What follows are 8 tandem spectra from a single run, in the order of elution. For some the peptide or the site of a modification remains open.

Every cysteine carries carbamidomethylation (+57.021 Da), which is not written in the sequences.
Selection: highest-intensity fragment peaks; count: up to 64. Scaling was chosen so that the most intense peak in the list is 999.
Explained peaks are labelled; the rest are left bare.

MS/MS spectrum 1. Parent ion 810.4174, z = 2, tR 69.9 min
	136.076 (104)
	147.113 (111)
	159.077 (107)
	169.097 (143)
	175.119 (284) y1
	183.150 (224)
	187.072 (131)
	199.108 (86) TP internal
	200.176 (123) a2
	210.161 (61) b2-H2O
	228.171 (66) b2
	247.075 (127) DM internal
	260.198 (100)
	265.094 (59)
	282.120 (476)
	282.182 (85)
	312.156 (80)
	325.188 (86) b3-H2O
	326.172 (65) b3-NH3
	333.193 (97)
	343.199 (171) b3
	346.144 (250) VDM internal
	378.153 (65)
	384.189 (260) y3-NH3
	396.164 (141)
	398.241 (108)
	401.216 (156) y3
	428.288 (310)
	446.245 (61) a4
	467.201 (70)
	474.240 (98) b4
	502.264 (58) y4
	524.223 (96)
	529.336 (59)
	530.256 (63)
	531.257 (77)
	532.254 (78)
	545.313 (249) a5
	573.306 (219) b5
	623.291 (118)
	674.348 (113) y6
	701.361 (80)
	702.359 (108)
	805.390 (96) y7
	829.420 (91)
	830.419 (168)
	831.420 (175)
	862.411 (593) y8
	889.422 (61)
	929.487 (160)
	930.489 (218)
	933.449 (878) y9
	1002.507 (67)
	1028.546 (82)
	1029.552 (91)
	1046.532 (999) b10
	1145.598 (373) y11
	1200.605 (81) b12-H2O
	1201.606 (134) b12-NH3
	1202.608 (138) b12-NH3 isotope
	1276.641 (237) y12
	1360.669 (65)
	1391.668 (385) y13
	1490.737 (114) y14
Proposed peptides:
1. KVDMVIAGMTATPER with an M+1 precursor (prob. 0.99)

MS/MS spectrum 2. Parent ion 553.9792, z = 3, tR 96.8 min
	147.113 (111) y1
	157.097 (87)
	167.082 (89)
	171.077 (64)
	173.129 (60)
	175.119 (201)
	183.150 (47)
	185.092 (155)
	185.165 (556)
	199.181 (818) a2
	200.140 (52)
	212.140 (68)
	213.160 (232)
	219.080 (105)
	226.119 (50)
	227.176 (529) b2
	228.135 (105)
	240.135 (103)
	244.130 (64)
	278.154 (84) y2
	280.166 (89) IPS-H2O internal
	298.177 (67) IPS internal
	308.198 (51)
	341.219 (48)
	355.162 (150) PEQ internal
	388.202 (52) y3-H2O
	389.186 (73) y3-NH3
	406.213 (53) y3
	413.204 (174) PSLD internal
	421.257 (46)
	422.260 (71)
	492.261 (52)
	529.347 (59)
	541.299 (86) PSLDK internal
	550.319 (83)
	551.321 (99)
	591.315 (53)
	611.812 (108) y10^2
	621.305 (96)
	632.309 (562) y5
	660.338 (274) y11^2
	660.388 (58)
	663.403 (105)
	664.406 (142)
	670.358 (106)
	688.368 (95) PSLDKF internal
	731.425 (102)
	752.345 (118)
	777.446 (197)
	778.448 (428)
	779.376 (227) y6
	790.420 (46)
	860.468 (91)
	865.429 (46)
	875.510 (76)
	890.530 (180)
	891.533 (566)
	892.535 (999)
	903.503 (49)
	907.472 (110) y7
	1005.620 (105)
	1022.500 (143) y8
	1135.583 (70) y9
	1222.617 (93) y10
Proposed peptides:
1. LLIPSLDKFPEQMK with an M+1 precursor (prob. 0.99)

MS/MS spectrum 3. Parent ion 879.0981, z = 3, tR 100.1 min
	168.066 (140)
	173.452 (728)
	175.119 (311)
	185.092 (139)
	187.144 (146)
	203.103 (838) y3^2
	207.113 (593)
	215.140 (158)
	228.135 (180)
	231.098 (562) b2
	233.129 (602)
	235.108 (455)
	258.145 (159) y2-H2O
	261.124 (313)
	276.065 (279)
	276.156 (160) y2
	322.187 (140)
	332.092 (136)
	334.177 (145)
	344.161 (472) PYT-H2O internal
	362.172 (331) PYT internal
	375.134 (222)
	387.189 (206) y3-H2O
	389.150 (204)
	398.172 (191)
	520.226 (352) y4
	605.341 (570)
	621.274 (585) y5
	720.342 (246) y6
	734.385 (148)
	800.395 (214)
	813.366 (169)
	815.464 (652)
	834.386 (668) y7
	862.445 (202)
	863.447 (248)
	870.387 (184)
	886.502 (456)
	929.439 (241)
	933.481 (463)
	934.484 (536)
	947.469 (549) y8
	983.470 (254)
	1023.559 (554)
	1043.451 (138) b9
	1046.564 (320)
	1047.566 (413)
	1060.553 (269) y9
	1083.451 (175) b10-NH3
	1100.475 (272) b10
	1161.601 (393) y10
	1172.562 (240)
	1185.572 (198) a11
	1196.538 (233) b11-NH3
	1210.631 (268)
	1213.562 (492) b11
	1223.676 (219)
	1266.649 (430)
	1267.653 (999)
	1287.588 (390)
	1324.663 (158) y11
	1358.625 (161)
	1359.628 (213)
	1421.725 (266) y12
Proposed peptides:
1. TEGNYNNHIGLPYTLLNVTDEEK with an M+1 precursor (prob. 0.99)

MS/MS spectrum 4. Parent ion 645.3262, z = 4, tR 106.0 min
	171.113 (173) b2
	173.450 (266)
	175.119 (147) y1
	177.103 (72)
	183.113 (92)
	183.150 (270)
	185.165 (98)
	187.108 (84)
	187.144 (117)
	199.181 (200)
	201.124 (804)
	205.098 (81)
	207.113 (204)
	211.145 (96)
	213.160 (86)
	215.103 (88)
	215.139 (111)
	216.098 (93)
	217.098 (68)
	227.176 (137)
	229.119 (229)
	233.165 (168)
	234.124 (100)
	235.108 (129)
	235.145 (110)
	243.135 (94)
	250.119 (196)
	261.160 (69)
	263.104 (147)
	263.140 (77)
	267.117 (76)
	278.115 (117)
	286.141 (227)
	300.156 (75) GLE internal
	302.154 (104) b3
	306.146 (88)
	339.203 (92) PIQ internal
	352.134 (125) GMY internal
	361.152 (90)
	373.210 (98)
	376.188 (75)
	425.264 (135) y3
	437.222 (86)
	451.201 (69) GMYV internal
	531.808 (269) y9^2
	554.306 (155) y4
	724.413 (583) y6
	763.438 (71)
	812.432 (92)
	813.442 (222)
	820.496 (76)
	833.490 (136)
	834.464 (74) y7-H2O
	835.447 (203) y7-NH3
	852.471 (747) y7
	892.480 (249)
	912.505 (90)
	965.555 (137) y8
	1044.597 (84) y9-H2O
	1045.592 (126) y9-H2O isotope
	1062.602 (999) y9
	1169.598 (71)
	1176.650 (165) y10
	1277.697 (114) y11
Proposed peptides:
1. IGMYVDTSGVNYTNPIQGLEHLR with an M+1 precursor (prob. 0.98)

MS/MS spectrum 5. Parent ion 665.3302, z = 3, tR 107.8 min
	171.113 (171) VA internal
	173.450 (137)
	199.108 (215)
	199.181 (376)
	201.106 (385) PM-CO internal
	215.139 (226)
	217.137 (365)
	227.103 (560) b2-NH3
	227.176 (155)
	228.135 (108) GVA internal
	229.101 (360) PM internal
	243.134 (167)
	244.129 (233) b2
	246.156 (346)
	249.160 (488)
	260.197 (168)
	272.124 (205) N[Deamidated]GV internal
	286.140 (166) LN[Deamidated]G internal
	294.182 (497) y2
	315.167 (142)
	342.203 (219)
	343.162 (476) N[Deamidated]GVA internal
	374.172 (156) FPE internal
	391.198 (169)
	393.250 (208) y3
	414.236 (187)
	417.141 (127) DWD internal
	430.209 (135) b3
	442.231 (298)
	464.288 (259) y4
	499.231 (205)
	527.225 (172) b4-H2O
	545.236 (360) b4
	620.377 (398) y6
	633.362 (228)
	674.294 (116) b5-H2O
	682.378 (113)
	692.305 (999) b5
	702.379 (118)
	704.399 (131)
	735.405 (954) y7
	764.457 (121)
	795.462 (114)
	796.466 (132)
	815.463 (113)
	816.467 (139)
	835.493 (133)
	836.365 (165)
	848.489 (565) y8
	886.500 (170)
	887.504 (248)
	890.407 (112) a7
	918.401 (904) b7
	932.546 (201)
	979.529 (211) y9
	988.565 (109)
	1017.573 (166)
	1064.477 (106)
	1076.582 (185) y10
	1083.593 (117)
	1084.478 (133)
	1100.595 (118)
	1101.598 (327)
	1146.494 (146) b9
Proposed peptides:
1. KDWDFPEPMLN[Deamidated]GVAVFK (prob. 0.99)

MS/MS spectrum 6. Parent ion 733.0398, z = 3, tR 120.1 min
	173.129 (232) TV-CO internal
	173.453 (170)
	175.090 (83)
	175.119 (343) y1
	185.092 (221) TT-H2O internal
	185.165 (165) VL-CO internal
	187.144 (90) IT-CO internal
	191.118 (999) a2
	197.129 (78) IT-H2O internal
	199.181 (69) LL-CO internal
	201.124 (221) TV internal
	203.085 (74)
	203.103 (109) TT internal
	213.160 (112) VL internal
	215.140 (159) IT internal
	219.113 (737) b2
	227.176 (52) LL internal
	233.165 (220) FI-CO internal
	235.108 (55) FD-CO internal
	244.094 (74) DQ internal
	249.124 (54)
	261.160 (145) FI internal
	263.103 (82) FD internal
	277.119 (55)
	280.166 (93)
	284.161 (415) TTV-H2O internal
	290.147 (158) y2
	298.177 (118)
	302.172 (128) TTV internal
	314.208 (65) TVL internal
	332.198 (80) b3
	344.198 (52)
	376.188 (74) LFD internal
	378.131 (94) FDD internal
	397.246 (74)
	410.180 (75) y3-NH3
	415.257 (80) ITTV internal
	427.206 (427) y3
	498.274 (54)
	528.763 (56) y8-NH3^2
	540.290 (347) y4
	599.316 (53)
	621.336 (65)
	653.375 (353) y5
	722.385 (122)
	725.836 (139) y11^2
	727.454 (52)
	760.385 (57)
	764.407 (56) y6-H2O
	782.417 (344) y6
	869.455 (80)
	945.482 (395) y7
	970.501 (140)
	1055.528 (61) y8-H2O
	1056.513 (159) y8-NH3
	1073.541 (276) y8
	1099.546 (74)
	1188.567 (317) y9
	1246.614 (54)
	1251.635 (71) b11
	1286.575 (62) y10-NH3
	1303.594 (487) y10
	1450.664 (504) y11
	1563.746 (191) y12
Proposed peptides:
1. AFITTVLFDDQYELLHDR with an M+1 precursor (prob. 0.99)

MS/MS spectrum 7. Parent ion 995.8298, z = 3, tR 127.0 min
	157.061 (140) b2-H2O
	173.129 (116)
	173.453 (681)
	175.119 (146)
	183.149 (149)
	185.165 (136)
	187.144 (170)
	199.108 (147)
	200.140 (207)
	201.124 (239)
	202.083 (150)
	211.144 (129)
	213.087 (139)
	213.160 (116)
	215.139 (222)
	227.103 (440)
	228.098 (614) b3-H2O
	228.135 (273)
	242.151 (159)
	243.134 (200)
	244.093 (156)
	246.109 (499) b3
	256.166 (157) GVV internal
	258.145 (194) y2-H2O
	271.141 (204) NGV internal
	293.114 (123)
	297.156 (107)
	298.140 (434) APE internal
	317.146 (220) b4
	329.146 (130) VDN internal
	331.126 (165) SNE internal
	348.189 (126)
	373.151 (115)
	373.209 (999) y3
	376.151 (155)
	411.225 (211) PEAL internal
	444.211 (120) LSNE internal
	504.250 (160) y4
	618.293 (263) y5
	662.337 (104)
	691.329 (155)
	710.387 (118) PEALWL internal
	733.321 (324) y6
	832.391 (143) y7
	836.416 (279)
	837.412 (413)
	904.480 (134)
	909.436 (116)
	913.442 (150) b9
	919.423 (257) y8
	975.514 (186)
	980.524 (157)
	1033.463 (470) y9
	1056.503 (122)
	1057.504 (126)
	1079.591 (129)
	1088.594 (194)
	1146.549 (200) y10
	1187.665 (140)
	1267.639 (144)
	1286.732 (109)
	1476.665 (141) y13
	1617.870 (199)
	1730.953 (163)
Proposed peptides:
1. SSAAPEALWLNGVVLSNEINSVDNMPEK with an M+1 precursor (prob. 0.80)
2. SSAAPEALWLN[Deamidated]GVVLSNEINSVDNMPEK (prob. 0.10)
The extra dalton could be deamidation or an isotope peak.

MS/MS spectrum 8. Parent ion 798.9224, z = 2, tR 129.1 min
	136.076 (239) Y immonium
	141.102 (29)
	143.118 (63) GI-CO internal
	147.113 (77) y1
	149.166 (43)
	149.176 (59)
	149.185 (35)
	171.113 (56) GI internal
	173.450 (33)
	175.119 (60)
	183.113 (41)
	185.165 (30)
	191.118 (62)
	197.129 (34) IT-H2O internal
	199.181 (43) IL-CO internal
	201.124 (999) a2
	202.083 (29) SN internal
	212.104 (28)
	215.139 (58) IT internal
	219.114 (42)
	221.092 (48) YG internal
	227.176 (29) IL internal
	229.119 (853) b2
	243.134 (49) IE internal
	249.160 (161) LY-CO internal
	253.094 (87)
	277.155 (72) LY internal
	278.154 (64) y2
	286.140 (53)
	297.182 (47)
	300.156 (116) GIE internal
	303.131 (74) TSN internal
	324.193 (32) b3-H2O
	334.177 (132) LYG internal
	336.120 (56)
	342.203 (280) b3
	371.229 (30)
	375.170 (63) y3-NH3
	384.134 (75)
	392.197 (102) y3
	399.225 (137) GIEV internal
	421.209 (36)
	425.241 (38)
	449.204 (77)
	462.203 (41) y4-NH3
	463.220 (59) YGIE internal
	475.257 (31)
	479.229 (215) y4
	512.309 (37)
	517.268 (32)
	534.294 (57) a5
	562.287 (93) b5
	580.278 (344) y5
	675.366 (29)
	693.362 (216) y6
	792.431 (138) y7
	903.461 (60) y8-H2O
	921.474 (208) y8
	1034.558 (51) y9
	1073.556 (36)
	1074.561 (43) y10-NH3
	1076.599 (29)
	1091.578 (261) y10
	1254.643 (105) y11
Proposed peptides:
1. DILYGIEVITSNMK with an M+1 precursor (prob. 0.99)

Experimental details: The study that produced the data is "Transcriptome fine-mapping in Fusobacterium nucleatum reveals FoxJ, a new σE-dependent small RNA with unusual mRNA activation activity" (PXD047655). Organism of origin: Fusobacterium nucleatum subsp. nucleatum ATCC 23726. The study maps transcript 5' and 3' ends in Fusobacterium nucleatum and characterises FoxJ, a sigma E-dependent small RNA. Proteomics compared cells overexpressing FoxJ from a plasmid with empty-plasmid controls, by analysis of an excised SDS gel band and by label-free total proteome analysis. Sample details: strain: ATCC 23726; material: cells; genome: NZ_CP028109.1. Cleavage enzyme: trypsin. Instrument and fragmentation method: Orbitrap Fusion, HCD.